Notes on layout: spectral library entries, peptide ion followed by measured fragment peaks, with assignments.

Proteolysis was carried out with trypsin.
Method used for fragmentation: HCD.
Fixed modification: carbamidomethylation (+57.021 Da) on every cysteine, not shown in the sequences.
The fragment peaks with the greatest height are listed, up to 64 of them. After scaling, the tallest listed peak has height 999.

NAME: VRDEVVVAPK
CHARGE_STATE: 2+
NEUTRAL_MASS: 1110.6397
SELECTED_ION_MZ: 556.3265
|Ion m/z|rel_int|Ion|
|-----|-----|-----|
|120.081|54||
|126.938|15||
|129.092|15||
|129.102|308|y1-H2O|
|130.086|50|y1-NH3|
|136.075|131||
|141.102|16|internal AP-CO|
|143.118|17||
|147.112|188|y1|
|159.077|66||
|169.097|33|internal AP|
|173.092|16||
|173.128|124||
|175.119|83||
|185.165|39||
|187.071|80||
|187.144|443||
|201.123|54||
|215.139|121||
|226.155|176|y2-H2O|
|239.150|44|b2-NH3|
|240.134|15||
|244.165|897|y2|
|303.177|16||
|303.213|170||
|303.433|24||
|315.202|218|y3|
|332.192|15||
|349.695|19|b6²⁺|
|371.206|33|b3|
|399.229|36|b7²⁺|
|414.273|31|y4|
|439.723|45||
|448.730|16||
|459.738|51||
|500.247|31|b4|
|517.310|15||
|562.282|19||
|599.314|84|b5|
|619.270|18||
|670.385|30|a6|
|680.372|36|b6-H2O|
|698.382|279|b6|
|724.371|18||
|725.341|54||
|749.346|31||
|767.407|103||
|769.454|111|a7|
|796.465|15||
|797.452|398|b7|
|821.418|62||
|826.391|92||
|836.361|39||
|840.493|267|a8|
|856.482|37|y8|
|868.488|999|b8|
|876.406|16||
|878.444|48||
|879.436|29||
|896.444|256||
|910.403|60||
|925.460|18||
|947.428|16||
|983.554|45||
$$$$
Reliability: 99%

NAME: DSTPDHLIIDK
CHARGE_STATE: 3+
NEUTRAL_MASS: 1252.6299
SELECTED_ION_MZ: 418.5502
|Ion m/z|rel_int|Ion|
|-----|-----|-----|
|120.081|925||
|126.937|110||
|129.102|556|y1-H2O|
|130.050|205||
|130.086|459|y1-NH3|
|131.081|151||
|136.076|185||
|144.065|180||
|147.113|843|y1|
|149.023|110||
|157.060|182||
|157.133|242||
|159.076|137||
|171.076|105||
|175.071|521|a2|
|175.119|435||
|185.128|114||
|185.165|773||
|189.087|306||
|199.071|124||
|203.065|172|b2|
|213.087|112||
|213.159|218||
|217.081|144||
|218.149|188||
|233.164|218||
|235.091|248||
|240.098|171||
|244.130|106|y2-H2O|
|244.165|112||
|249.123|428||
|262.139|462|y2|
|277.118|166||
|286.102|185|b3-H2O|
|288.202|414||
|310.663|147||
|317.514|170|y8³⁺|
|331.233|132||
|347.228|160||
|350.145|156|internal PDH|
|369.729|254|y6²⁺|
|375.222|282|y3|
|378.165|144||
|382.683|110||
|427.241|164|y7²⁺|
|459.222|122||
|463.231|225|internal PDHL|
|466.764|199|y8-H2O²⁺|
|475.767|999|y8²⁺|
|488.308|273|y4|
|526.294|182|y9²⁺|
|549.334|163||
|559.318|425||
|576.312|274|internal PDHLI|
|601.392|191|y5|
|620.384|250||
|623.339|980||
|677.339|326||
|688.358|163||
|689.381|131||
|722.407|417||
|736.381|264||
|738.451|203|y6|
|853.493|186||
$$$$
Reliability: 99%

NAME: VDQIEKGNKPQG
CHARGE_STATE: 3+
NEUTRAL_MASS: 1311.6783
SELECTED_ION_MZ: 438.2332
|Ion m/z|rel_int|Ion|
|-----|-----|-----|
|120.081|67||
|127.185|64||
|129.102|999||
|130.086|87||
|133.061|70||
|136.076|35||
|147.076|35||
|147.113|185||
|155.082|97||
|159.113|120||
|169.097|121||
|173.092|162||
|175.119|110||
|187.108|198|a2|
|187.144|418||
|197.129|35||
|201.087|77||
|201.123|39||
|215.103|131|b2|
|215.139|160||
|226.119|135||
|240.134|90||
|242.185|36||
|243.134|37||
|244.093|283||
|244.166|101||
|284.125|63|y3-NH3|
|301.151|301|y3|
|330.702|61||
|357.177|72|internal DQI|
|364.707|37|y7²⁺|
|381.221|84||
|420.225|97|y8-H2O²⁺|
|428.760|39||
|429.247|139|y4|
|429.733|128||
|441.228|40||
|485.767|130|y9²⁺|
|488.320|112||
|504.276|35||
|537.288|83||
|539.295|59||
|540.794|119|y10-H2O²⁺|
|541.286|254|y10-NH3²⁺|
|547.319|99||
|549.799|143|y10²⁺|
|559.356|89||
|598.804|69|y11-NH3²⁺|
|600.310|192|y6|
|601.213|99||
|601.303|42||
|607.313|586|y11²⁺|
|615.331|35||
|632.341|130||
|633.339|235||
|660.407|310||
|670.383|79||
|687.416|87||
|689.393|120||
|728.404|177|y7|
|729.390|75||
|747.389|125||
|857.441|123|y8|
|970.532|59|y9|
$$$$
Reliability: 99%